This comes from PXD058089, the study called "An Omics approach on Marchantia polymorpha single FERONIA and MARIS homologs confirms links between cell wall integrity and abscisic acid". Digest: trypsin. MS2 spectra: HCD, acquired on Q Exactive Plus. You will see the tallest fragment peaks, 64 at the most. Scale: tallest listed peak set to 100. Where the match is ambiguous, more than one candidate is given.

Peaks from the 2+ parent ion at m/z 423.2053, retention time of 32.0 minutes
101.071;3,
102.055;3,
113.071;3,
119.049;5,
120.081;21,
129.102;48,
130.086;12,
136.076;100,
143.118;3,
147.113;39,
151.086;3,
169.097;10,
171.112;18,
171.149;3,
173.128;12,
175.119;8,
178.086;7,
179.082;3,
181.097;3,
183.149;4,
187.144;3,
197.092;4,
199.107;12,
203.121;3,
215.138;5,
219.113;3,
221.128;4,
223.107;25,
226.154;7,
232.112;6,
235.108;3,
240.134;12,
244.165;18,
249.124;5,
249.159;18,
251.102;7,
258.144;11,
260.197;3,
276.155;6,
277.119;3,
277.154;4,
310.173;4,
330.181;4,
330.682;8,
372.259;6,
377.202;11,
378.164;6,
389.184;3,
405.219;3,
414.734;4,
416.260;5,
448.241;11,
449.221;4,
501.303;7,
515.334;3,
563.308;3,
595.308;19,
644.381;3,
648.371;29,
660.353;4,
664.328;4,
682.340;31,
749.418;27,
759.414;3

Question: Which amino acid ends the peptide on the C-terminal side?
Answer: Lysine, symbol K.

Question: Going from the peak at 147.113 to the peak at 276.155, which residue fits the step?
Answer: The difference is 129.042, which corresponds to glutamate (E), residue mass 129.043.

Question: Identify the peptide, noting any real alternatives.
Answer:
1) YSFATEK - 0.99

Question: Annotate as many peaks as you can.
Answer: 102.055: imm E, 120.081: imm F, 129.102: y1-H2O+, 130.086: y1-NH3+, 136.076: imm Y, 147.113: y1+, 219.113: int. FA, 223.107: a2+, 235.108: int. SF, 251.102: b2+, 258.144: y2-H2O+, 276.155: y2+, 377.202: y3+, 448.241: y4+, 595.308: y5+, 664.328: y6-H2O+, 682.340: y6+

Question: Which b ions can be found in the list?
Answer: b2.

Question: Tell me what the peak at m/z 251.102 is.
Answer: Identity of m/z 251.102: b2+ - the first 2 residues (YS), charge 1+.

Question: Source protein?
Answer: Uncharacterized protein (AXG93_3340s1180, A0A176VTT0), residues 248 to 254.

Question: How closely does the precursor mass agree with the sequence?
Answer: Compared with the calculated m/z (423.2056), the error amounts to -0.8 ppm.